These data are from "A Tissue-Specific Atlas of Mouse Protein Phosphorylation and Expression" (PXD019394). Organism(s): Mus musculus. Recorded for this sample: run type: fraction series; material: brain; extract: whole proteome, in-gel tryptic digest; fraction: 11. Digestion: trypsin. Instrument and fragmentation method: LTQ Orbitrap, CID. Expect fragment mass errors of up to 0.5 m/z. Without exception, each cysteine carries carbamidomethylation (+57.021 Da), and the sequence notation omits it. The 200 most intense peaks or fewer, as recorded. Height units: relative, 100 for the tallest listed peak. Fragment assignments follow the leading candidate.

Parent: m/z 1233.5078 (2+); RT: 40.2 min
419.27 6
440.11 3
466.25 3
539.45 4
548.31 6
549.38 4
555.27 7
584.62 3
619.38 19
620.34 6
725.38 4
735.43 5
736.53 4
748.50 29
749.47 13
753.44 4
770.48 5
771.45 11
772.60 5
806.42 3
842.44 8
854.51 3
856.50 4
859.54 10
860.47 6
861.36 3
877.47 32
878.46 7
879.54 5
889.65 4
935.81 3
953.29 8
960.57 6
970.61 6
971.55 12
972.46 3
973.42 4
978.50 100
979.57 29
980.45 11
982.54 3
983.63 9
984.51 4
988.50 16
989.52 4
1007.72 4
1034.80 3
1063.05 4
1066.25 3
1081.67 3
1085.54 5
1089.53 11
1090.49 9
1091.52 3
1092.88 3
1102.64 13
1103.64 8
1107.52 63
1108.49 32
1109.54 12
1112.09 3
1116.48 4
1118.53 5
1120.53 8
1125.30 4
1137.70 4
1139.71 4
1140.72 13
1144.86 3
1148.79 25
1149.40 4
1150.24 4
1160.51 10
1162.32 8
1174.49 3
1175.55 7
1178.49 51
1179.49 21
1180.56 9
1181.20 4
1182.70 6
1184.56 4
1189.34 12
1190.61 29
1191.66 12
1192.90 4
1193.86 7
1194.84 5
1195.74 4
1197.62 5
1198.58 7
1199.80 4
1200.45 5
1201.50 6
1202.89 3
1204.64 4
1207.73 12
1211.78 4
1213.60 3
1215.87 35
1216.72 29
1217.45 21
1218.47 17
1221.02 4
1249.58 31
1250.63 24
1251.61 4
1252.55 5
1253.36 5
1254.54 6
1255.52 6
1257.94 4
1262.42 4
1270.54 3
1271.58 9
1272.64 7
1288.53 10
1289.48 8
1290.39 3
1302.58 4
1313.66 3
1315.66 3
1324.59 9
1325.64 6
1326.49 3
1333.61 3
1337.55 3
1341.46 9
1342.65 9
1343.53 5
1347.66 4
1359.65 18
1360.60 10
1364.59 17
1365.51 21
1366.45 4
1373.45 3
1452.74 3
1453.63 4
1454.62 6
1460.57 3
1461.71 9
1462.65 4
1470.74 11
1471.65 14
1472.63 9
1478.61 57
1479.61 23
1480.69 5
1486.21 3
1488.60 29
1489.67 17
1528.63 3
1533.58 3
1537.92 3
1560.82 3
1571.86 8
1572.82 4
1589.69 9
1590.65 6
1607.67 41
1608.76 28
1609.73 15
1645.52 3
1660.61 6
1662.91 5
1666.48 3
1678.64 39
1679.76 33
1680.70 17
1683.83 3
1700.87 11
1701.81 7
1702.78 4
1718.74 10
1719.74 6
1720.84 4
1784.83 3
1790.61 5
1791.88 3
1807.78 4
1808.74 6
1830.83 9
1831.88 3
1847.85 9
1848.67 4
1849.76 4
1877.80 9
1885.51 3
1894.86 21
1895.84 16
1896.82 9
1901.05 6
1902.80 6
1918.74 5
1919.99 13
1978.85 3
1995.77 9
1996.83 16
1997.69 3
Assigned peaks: 419.27 y3, 548.31 y4, 619.38 y5, 748.50 y6, 877.47 y7, 978.50 y8, 1107.52 y9, 1178.49 y10, 1249.58 y11, 1364.59 y12, 1478.61 y13, 1607.67 y14, 1678.64 y15, 1807.78 y16, 1894.86 y17, 1995.77 y18, 1148.79 y21^2, 859.54 b9, 988.50 b10, 1102.64 b11, 1217.45 b12, 1288.53 b13, 1359.65 b14, 1488.60 b15, 1589.69 b16, 1718.74 b17, 1847.85 b18, 1918.74 b19, 1089.53 y9-H2O, 1160.51 y10-H2O, 1461.71 y13-NH3, 1877.80 y17-NH3, 1978.85 y18-NH3, 555.27 b6-NH3, 770.48 b8-H2O, 771.45 b8-NH3, 842.44 b9-NH3, 970.61 b10-H2O, 971.55 b10-NH3, 1085.54 b11-NH3, 1200.45 b12-NH3, 1270.54 b13-H2O, 1271.58 b13-NH3, 1470.74 b15-H2O, 1471.65 b15-NH3, 1700.87 b17-H2O, 1830.83 b18-NH3, 620.34 y5 M+1, 749.47 y6 M+1, 772.60 b8-NH3 M+1, 878.46 y7 M+1, 972.46 b10-NH3 M+1, 979.57 y8 M+1, 989.52 b10 M+1, 1090.49 y9-H2O M+1, 1103.64 b11 M+1, 1108.49 y9 M+1, 1179.49 y10 M+1, 1218.47 b12 M+1, 1250.63 y11 M+1, 1272.64 b13-NH3 M+1, 1289.48 b13 M+1, 1360.60 b14 M+1, 1462.65 y13-NH3 M+1, 1472.63 b15-NH3 M+1, 1479.61 y13 M+1, 1489.67 b15 M+1, 1608.76 y14 M+1, 1679.76 y15 M+1, 1719.74 b17 M+1, 1831.88 b18-NH3 M+1, 1848.67 b18 M+1, 1895.84 y17 M+1
Candidates, best first:
- VAGNETSEAENDAAETEEAEEDR: 0.99
PTMs: none
Elemental formula: C95H148N28O49
Intensity explained: 61%
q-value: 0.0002
Source protein: Thyroid hormone-inducible hepatic protein (Thrsp, Q62264)
Position in protein: 84-106
Precursor neutral mass: 2465.001 Da